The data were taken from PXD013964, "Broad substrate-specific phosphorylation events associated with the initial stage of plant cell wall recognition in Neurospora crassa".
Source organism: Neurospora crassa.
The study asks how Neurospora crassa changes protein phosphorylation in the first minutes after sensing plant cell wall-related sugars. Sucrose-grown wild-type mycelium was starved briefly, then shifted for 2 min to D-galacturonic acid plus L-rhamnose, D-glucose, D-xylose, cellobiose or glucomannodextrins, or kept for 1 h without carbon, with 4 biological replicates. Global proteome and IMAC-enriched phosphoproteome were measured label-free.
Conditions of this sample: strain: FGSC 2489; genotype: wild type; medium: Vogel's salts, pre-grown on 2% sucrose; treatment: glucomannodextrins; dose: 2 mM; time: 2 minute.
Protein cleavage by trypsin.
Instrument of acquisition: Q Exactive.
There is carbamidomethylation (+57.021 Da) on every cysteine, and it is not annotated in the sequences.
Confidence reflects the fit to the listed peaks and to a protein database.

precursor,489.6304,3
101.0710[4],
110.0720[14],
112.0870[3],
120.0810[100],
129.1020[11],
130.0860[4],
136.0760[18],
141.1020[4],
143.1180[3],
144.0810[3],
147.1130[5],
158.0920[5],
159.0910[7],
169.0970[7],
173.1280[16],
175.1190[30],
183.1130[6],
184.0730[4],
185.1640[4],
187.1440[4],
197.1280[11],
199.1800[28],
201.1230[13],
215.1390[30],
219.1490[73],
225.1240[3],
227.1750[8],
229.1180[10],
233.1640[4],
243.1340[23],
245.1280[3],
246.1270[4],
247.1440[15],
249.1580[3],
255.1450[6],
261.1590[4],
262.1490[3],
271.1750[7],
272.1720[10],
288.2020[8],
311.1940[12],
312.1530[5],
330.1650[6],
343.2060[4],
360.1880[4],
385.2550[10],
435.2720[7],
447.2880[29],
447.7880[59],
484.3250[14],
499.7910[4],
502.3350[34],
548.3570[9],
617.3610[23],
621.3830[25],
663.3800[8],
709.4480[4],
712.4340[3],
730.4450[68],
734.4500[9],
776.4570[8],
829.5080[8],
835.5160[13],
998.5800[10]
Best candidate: ILELYTLHVLPR 0.99
Elemental formula: C70H115N17O17
Theoretical neutral mass: 1465.8657 Da
Share of listed intensity explained: 23%
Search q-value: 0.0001
Explained peaks:
y(1) 175.1190
a(2) 199.1800
y(5) 621.3830
Y immonium 136.0760
y(4) 484.3250
H immonium 110.0720
y(7) 835.5160
y(5)++ 311.1940
y(8) 998.5800
y(2) 272.1720
y(3) 385.2550
b(2) 227.1750
y(2)-NH3 255.1450
y(1)-NH3 158.0920
y(8)++ 499.7910
R-NH3 immonium 112.0870